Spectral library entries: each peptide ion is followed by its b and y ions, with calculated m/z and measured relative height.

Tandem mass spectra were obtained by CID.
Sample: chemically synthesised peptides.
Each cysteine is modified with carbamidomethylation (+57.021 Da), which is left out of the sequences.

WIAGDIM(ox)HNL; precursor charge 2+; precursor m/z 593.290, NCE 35
- 246.145 : 1 = y2
- 300.171 : 27 = b2
- 322.165 : 1 = y5++
- 371.208 : 8 = b3
- 379.679 : 1 = y6++
- 383.204 : 4 = y3
- 408.189 : 1 = y7++
- 428.229 : 3 = b4
- 443.708 : 5 = y8++
- 470.721 : 1 = b8++
- 527.742 : 12 = b9++
- 530.239 : 8 = y4
- 543.256 : 6 = b5
- 643.323 : 8 = y5
- 656.340 : 3 = b6
- 758.350 : 4 = y6
- 803.376 : 2 = b7
- 815.372 : 22 = y7
- 886.409 : 100 = y8
- 940.435 : 2 = b8
- 999.493 : 2 = y9
- 1054.477 : 1 = b9

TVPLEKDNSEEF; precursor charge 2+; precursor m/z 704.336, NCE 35
- 201.123 : 1 = b2
- 295.129 : 1 = y2
- 298.176 : 1 = b3
- 392.216 : 1 = b7++
- 411.260 : 1 = b4
- 424.171 : 1 = y3
- 434.688 : 1 = y7++
- 449.237 : 1 = b8++
- 499.209 : 1 = y8++
- 511.203 : 1 = y4
- 540.303 : 1 = b5
- 555.751 : 1 = y9++
- 557.275 : 1 = b10++
- 604.278 : 100 = y10++
- 621.796 : 2 = b11++
- 625.246 : 1 = y5
- 653.812 : 1 = y11++
- 668.398 : 1 = b6
- 740.273 : 1 = y6
- 783.425 : 1 = b7
- 868.368 : 1 = y7
- 897.468 : 1 = b8
- 984.500 : 1 = b9
- 997.411 : 1 = y8
- 1110.495 : 1 = y9
- 1113.542 : 1 = b10
- 1207.548 : 6 = y10
- 1242.585 : 1 = b11

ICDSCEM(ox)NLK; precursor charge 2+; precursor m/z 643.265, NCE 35
- 260.197 : 2 = y2
- 274.122 : 21 = b2
- 374.240 : 5 = y3
- 389.149 : 12 = b3
- 405.678 : 1 = y6++
- 476.181 : 5 = b4
- 506.707 : 1 = y8++
- 521.275 : 9 = y4
- 586.723 : 61 = y9++
- 636.212 : 2 = b5
- 650.318 : 5 = y5
- 765.254 : 4 = b6
- 810.348 : 13 = y6
- 897.380 : 29 = y7
- 912.290 : 3 = b7
- 1012.407 : 100 = y8
- 1026.333 : 3 = b8
- 1139.417 : 8 = b9
- 1172.438 : 6 = y9

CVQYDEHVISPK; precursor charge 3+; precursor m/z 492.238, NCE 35
- 147.113 : 5 = y1
- 166.102 : 1 = y3++
- 222.644 : 2 = y4++
- 244.166 : 14 = y2
- 260.106 : 21 = b2
- 272.179 : 3 = y5++
- 331.198 : 12 = y3
- 340.708 : 9 = y6++
- 388.165 : 17 = b3
- 405.229 : 61 = y7++
- 444.282 : 17 = y4
- 462.743 : 18 = y8++
- 466.682 : 12 = b7++
- 516.216 : 9 = b8++
- 543.350 : 18 = y5
- 544.275 : 65 = y9++
- 551.228 : 5 = b4
- 572.758 : 4 = b9++
- 608.304 : 100 = y10++
- 616.274 : 12 = b10++
- 657.838 : 8 = y11++
- 664.801 : 15 = b11++
- 666.255 : 19 = b5
- 680.409 : 25 = y6
- 795.298 : 1 = b6
- 809.452 : 3 = y7
- 924.479 : 3 = y8
- 1031.425 : 1 = b8
- 1087.542 : 1 = y9
- 1215.600 : 1 = y10
- 1231.541 : 1 = b10

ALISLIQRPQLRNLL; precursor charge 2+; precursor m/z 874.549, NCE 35
- 298.213 : 3 = b3
- 359.229 : 1 = y3
- 385.245 : 10 = b4
- 427.266 : 2 = y7++
- 448.290 : 1 = b8++
- 498.329 : 18 = b5
- 505.317 : 3 = y8++
- 515.330 : 8 = y4
- 560.846 : 1 = b10++
- 569.346 : 2 = y9++
- 611.413 : 9 = b6
- 617.388 : 3 = b11++
- 625.888 : 4 = y10++
- 628.414 : 9 = y5
- 682.430 : 10 = y11++
- 695.438 : 52 = b12++
- 739.471 : 17 = b7
- 752.460 : 30 = b13++
- 756.473 : 3 = y6
- 782.488 : 9 = y13++
- 809.002 : 39 = b14++
- 839.030 : 3 = y14++
- 853.525 : 100 = y7
- 895.572 : 41 = b8
- 992.625 : 35 = b9
- 1009.627 : 4 = y8
- 1120.684 : 60 = b10
- 1137.685 : 5 = y9
- 1233.768 : 48 = b11
- 1250.769 : 9 = y10
- 1363.853 : 1 = y11
- 1389.869 : 1 = b12
- 1450.885 : 2 = y12
- 1503.912 : 1 = b13
- 1563.969 : 1 = y13

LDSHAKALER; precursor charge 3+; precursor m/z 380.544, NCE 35
- 152.584 : 1 = y2++
- 175.119 : 1 = y1
- 209.126 : 1 = y3++
- 227.108 : 1 = b4++
- 229.118 : 7 = b2
- 244.645 : 1 = y4++
- 262.627 : 1 = b5++
- 308.692 : 1 = y5++
- 316.150 : 1 = b3
- 326.674 : 2 = b6++
- 344.211 : 4 = y6++
- 362.193 : 1 = b7++
- 412.741 : 7 = y7++
- 417.246 : 3 = y3
- 418.735 : 1 = b8++
- 453.209 : 1 = b4
- 456.257 : 71 = y8++
- 483.256 : 1 = b9++
- 488.283 : 6 = y4
- 513.770 : 100 = y9++
- 524.246 : 1 = b5
- 616.378 : 1 = y5
- 652.341 : 1 = b6
- 687.415 : 2 = y6
- 723.378 : 1 = b7
- 824.474 : 1 = y7

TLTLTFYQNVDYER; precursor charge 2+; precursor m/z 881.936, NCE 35
- 304.162 : 5 = y2
- 316.187 : 4 = b3
- 429.271 : 3 = b4
- 462.215 : 1 = y7++
- 467.225 : 22 = y3
- 530.318 : 6 = b5
- 543.746 : 1 = y8++
- 582.252 : 54 = y4
- 617.280 : 1 = y9++
- 667.804 : 7 = y10++
- 677.387 : 8 = b6
- 681.320 : 17 = y5
- 724.346 : 7 = y11++
- 774.870 : 30 = y12++
- 795.363 : 58 = y6
- 831.412 : 1 = y13++
- 840.450 : 6 = b7
- 923.422 : 46 = y7
- 968.509 : 9 = b8
- 1082.552 : 5 = b9
- 1086.485 : 100 = y8
- 1181.620 : 20 = b10
- 1233.553 : 60 = y9
- 1296.647 : 11 = b11
- 1334.601 : 45 = y10
- 1447.685 : 8 = y11
- 1459.710 : 4 = b12
- 1548.733 : 4 = y12
- 1588.753 : 4 = b13

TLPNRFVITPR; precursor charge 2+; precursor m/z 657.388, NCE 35
- 215.139 : 9 = b2
- 272.172 : 39 = y2
- 293.190 : 3 = y5++
- 312.192 : 32 = b3
- 365.206 : 4 = b6++
- 373.219 : 29 = y3
- 426.235 : 5 = b4
- 471.282 : 6 = b8++
- 486.303 : 34 = y4
- 521.806 : 9 = b9++
- 550.322 : 100 = y9++
- 570.332 : 12 = b10++
- 582.336 : 25 = b5
- 585.372 : 34 = y5
- 606.864 : 33 = y10++
- 729.404 : 5 = b6
- 732.440 : 69 = y6
- 828.473 : 40 = b7
- 888.541 : 5 = y7
- 941.557 : 40 = b8
- 1002.584 : 2 = y8
- 1042.604 : 32 = b9
- 1099.637 : 6 = y9
- 1139.657 : 18 = b10

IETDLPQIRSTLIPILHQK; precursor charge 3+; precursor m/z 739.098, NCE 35
- 243.134 : 6 = b2
- 263.161 : 1 = y4++
- 275.171 : 1 = y2
- 344.182 : 1 = b3
- 368.229 : 9 = y6++
- 412.230 : 5 = y3
- 424.771 : 3 = y7++
- 459.209 : 5 = b4
- 481.313 : 1 = y8++
- 525.314 : 5 = y4
- 531.837 : 1 = y9++
- 533.798 : 1 = b9++
- 572.293 : 8 = b5
- 575.353 : 1 = y10++
- 627.838 : 7 = b11++
- 638.398 : 2 = y5
- 653.404 : 6 = y11++
- 669.345 : 1 = b6
- 684.380 : 23 = b12++
- 709.946 : 3 = y12++
- 735.451 : 1 = y6
- 773.975 : 1 = y13++
- 797.404 : 2 = b7
- 822.501 : 60 = y14++
- 845.991 : 1 = b15++
- 848.535 : 9 = y7
- 879.043 : 20 = y15++
- 902.533 : 1 = b16++
- 910.488 : 3 = b8
- 936.557 : 14 = y16++
- 961.619 : 7 = y8
- 971.062 : 4 = b17++
- 987.081 : 100 = y17++
- 1035.091 : 2 = b18++
- 1051.602 : 10 = y18++
- 1062.667 : 1 = y9
- 1066.589 : 1 = b9
- 1149.699 : 1 = y10
- 1153.621 : 1 = b10
- 1254.669 : 1 = b11
- 1305.800 : 1 = y11
- 1367.753 : 3 = b12
- 1418.884 : 1 = y12
- 1480.837 : 2 = b13
- 1804.058 : 1 = b16

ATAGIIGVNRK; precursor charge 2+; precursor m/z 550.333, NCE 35
- 173.092 : 2 = b2
- 244.129 : 1 = b3
- 287.177 : 1 = y5++
- 301.151 : 12 = b4
- 303.214 : 2 = y2
- 343.719 : 8 = y6++
- 400.261 : 5 = y7++
- 414.235 : 19 = b5
- 417.257 : 14 = y3
- 428.772 : 25 = y8++
- 464.290 : 48 = y9++
- 477.280 : 2 = b10++
- 514.814 : 14 = y10++
- 516.325 : 12 = y4
- 527.319 : 6 = b6
- 573.347 : 92 = y5
- 584.340 : 1 = b7
- 683.409 : 1 = b8
- 686.431 : 100 = y6
- 797.452 : 1 = b9
- 799.515 : 8 = y7
- 856.536 : 11 = y8
- 927.573 : 8 = y9
- 953.553 : 4 = b10
- 1028.621 : 1 = y10

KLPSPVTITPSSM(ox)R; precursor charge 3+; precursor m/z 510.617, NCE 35
- 175.119 : 1 = y1
- 205.097 : 1 = y3++
- 242.186 : 2 = b2
- 262.166 : 1 = b5++
- 297.139 : 35 = y5++
- 311.700 : 1 = b6++
- 322.154 : 1 = y2
- 339.239 : 1 = b3
- 347.663 : 19 = y6++
- 362.224 : 4 = b7++
- 404.205 : 6 = y7++
- 409.186 : 3 = y3
- 418.766 : 17 = b8++
- 426.271 : 2 = b4
- 454.729 : 6 = y8++
- 469.289 : 100 = b9++
- 496.218 : 9 = y4
- 504.263 : 12 = y9++
- 523.324 : 1 = b5
- 552.790 : 1 = y10++
- 561.332 : 1 = b11++
- 593.271 : 83 = y5
- 596.306 : 1 = y11++
- 604.848 : 1 = b12++
- 622.392 : 5 = b6
- 644.832 : 2 = y12++
- 678.366 : 1 = b13++
- 694.319 : 19 = y6
- 701.374 : 3 = y13++
- 723.440 : 6 = b7
- 807.403 : 2 = y7
- 836.524 : 10 = b8
- 908.451 : 2 = y8
- 937.572 : 10 = b9
- 1007.519 : 1 = y9
- 1034.625 : 1 = b10
- 1121.656 : 1 = b11

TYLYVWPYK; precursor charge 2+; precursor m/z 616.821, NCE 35
- 265.118 : 33 = b2
- 297.158 : 1 = y4++
- 310.176 : 1 = y2
- 378.202 : 19 = b3
- 407.229 : 18 = y3
- 428.224 : 1 = y6++
- 484.766 : 5 = y7++
- 541.266 : 14 = b4
- 566.297 : 2 = y8++
- 593.308 : 54 = y4
- 640.334 : 22 = b5
- 692.377 : 30 = y5
- 826.413 : 12 = b6
- 855.440 : 64 = y6
- 923.466 : 1 = b7
- 968.524 : 100 = y7
- 1086.530 : 4 = b8
- 1131.587 : 1 = y8

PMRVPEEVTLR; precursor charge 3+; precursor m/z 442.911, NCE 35
- 175.119 : 14 = y1
- 193.104 : 1 = b3++
- 195.129 : 3 = y3++
- 229.101 : 8 = b2
- 242.639 : 3 = b4++
- 244.663 : 6 = y4++
- 288.203 : 17 = y2
- 291.165 : 12 = b5++
- 309.184 : 1 = y5++
- 355.686 : 63 = b6++
- 385.202 : 11 = b3
- 389.251 : 86 = y3
- 420.208 : 100 = b7++
- 422.232 : 27 = y7++
- 469.742 : 23 = b8++
- 471.766 : 2 = y8++
- 484.270 : 19 = b4
- 488.319 : 58 = y4
- 520.266 : 9 = b9++
- 549.817 : 69 = y9++
- 576.808 : 2 = b10++
- 581.323 : 1 = b5
- 615.337 : 100 = y10++
- 617.362 : 49 = y5
- 710.365 : 16 = b6
- 746.404 : 5 = y6
- 839.408 : 27 = b7
- 843.457 : 3 = y7
- 938.476 : 3 = b8
- 942.525 : 1 = y8